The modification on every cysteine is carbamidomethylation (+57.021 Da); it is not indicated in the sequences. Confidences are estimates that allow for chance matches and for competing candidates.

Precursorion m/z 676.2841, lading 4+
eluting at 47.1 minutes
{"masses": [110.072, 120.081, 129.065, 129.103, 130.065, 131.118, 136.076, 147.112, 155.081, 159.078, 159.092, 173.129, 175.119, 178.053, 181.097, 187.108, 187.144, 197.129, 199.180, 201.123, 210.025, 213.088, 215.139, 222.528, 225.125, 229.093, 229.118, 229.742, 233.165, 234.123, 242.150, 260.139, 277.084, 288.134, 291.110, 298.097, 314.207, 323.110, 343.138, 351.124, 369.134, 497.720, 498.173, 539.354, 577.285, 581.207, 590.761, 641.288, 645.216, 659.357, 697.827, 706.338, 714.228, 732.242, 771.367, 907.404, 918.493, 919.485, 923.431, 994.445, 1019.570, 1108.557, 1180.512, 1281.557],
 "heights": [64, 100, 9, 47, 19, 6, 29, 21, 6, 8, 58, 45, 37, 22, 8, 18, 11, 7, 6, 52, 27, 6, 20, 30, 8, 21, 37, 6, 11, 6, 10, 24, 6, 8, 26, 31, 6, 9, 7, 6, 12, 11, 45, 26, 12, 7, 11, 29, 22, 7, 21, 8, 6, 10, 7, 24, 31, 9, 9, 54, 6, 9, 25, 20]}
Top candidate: HCAEM[Oxidation]SSNNNFLTWSSNECNKR (99%)
Elemental formula: C108H164N36O40S3; Calculated mass: 2701.1068 Da; Precursor error: +0.2 ppm; Cleavages seen: 14 of 21; Species: Homo sapiens; Residues whose order the peaks leave open: H1-C2, S7-N10, S16-N17, C19-K21
Peak annotations: 120.081 (F immonium), 110.072 (H immonium), 159.092 (W immonium), 994.445 (y8), 498.173 (b4), 175.119 (y1), 298.097 (b2), 641.288 (y10^2), 1180.512 (y9), 260.139 (internal TW-CO), 907.404 (y7), 645.216 (b5), 229.093 (internal NN), 697.827 (y11^2), 1281.557 (y10), 215.139 (internal LT), 369.134 (b3), 577.285 (y4), 590.761 (y9^2), 187.144 (internal LT-CO), 497.720 (y8^2), 732.242 (b6), 323.110 (b5^2), 706.338 (y5), 288.134 (internal TW), 581.207 (b10^2), 197.129 (internal LT-H2O), 343.138 (internal NNN), 771.367 (y12^2), 277.084 (internal EM[Oxidation]), 351.124 (b3-H2O), 714.228 (b6-H2O)

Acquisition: Sample: Homo sapiens. The sample: material: colon tissue; method: LC-MS/MS, Q Exactive HF. For digestion, trypsin was used. Fragmented using HCD.